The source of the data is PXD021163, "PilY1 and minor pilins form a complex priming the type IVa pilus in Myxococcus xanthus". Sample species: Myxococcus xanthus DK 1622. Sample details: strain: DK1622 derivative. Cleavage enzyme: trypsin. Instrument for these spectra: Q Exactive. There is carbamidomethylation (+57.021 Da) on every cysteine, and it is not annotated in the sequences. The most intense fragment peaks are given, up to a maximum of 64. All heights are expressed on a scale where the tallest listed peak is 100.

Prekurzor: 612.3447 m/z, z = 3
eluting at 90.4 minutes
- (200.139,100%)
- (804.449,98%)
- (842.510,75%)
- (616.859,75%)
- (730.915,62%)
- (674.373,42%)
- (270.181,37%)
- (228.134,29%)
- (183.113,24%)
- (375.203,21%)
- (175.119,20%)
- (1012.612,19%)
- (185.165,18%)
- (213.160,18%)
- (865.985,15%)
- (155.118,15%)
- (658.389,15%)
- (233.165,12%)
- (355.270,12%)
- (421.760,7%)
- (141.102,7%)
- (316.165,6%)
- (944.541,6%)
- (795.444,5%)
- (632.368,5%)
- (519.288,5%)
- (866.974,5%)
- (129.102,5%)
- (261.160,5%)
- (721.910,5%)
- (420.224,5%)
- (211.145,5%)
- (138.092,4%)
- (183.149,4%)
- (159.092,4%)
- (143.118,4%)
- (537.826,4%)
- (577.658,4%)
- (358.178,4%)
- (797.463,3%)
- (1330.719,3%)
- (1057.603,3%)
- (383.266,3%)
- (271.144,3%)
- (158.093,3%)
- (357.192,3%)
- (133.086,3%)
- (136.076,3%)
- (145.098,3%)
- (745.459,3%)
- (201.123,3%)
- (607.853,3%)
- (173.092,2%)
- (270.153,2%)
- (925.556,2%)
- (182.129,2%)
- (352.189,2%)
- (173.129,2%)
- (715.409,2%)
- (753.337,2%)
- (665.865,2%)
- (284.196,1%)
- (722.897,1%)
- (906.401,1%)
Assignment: NLFLDGTLFRPSISVR, 90%
Molecular formula: C84H135N23O23
Theoretical neutral mass: 1834.0101 Da
Mass error: +1.2 ppm
Backbone bonds with an ion: 7 of 15
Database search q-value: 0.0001
Neutral mass: 1834.012 Da
Peak identities:
200.139  a2
804.449  y14++
616.859  y11++
730.915  y13++
674.373  y12++
228.134  b2
183.113  internal SI-H2O
375.203  b3
175.119  y1
658.389  y6
233.165  internal LF-CO
944.541  y8-NH3
795.444  y14-H2O++
261.160  internal LF
721.910  y13-H2O++
537.826  y9++
358.178  b3-NH3
797.463  y7-NH3
1330.719  y12-NH3
158.093  y1-NH3
357.192  b3-H2O
201.123  internal SI
607.853  y11-H2O++
173.129  internal SI-CO
665.865  y12-NH3++